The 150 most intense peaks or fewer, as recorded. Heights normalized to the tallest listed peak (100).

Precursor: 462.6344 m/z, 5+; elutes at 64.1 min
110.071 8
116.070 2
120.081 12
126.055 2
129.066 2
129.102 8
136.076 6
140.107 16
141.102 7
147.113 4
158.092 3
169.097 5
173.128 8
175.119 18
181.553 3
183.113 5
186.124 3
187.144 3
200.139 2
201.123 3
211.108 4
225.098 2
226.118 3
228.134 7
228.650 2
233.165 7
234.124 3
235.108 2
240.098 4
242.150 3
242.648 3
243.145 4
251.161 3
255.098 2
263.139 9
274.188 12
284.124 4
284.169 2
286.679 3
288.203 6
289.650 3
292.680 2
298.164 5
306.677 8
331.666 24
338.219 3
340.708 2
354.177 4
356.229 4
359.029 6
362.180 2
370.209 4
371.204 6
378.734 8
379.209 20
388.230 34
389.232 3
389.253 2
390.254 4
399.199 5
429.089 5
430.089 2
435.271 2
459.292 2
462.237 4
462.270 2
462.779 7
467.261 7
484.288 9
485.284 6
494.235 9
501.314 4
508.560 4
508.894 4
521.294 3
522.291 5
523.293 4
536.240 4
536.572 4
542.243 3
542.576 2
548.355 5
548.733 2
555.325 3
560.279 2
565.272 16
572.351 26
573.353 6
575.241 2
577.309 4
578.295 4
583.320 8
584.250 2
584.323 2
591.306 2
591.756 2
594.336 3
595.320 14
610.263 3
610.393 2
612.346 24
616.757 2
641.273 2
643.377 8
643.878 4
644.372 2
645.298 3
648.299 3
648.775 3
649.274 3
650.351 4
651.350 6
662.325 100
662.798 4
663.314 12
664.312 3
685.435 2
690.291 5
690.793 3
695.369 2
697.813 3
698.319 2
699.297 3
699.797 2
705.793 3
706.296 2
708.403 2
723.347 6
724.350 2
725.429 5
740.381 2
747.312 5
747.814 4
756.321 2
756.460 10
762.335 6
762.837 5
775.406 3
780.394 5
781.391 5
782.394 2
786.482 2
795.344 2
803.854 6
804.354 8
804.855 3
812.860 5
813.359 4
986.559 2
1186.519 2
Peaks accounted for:
  175.119 y1 +R
  274.188 y2 +V
  388.230 y3 +N
  572.351 y4 +K[+56.0262]
  286.679 y4++
  685.435 y5 +I
  786.482 y6 +T
  986.559 y8 +AE
  228.134 b2 +LN
  1186.519 b10
  697.813 b12++ +HA
  762.335 b13++ +E
  508.560 b13+++
  812.860 b14++ +T
  542.243 b14+++
  158.092 y1-NH3
  371.204 y3-NH3
  555.325 y4-NH3
  211.108 b2-NH3
  803.854 b14-H2O++
  804.354 b14-NH3++
  200.139 a2
  110.071 Imm-H
  120.081 Imm-F
  136.076 Imm-Y
  389.232 y3 13C
  508.894 b13+++ 13C
  542.576 b14+++ 13C
  573.353 y4 13C
  698.319 b12++ 13C
  762.837 b13++ 13C
  804.855 b14-NH3++ 13C
  813.359 b14++ 13C
Sequence: LNFSHGTHEYHAETIK[+56.0262]NVR (prob. 40%) / something unlisted (prob. 60%)

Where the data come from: The study's record names Escherichia coli and Homo sapiens. Recorded for this sample: strain: A549; material: cells; treatment: 4% formaldehyde fixation; dose: 1 mM labeling reagent; time: 30 min labeling; medium: Ham's F-12K with 10% FBS. The proteins were cleaved with trypsin. Instrument: Orbitrap Eclipse, HCD.